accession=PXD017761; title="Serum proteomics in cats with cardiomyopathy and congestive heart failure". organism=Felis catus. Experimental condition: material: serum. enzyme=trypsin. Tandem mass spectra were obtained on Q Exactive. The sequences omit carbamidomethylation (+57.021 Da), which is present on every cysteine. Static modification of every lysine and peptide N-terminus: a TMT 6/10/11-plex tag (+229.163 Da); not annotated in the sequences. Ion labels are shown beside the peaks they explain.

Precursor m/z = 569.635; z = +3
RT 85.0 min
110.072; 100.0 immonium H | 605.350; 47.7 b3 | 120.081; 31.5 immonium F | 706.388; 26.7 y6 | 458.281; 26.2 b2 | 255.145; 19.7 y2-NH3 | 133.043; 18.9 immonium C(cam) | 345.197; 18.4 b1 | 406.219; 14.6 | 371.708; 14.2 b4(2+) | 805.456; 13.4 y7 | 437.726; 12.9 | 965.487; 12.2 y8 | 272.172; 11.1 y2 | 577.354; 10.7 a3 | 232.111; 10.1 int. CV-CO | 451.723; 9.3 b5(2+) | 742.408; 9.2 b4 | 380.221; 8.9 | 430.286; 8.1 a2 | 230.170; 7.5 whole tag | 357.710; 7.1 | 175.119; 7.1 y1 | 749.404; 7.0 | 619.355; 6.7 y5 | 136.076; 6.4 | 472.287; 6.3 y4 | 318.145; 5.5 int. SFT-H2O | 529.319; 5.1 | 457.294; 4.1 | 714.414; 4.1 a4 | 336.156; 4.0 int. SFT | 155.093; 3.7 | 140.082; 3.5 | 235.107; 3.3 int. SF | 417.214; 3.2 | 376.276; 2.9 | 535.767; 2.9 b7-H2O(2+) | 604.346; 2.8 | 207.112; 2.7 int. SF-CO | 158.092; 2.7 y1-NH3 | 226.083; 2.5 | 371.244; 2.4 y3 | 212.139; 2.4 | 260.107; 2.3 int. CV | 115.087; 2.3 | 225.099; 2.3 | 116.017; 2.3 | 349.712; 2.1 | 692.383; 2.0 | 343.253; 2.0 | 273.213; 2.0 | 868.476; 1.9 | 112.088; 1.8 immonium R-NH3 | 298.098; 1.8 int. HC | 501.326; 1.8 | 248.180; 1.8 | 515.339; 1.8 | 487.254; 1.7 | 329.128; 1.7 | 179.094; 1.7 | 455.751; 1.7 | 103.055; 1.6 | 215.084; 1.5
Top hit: DLFHCVSFTVPR
Conf.: 99%
Other candidates: none
Chemical formula: C75[13C]4H120N19[15N]O20S | Monoisotopic mass: 1705.8813 Da | Matched intensity: 79% | Backbone bonds with an ion: 11 of 11 | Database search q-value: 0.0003 | From protein: Alpha-2-macroglobulin (A2M, A0ABI7YCN6) | Taxon: Felis catus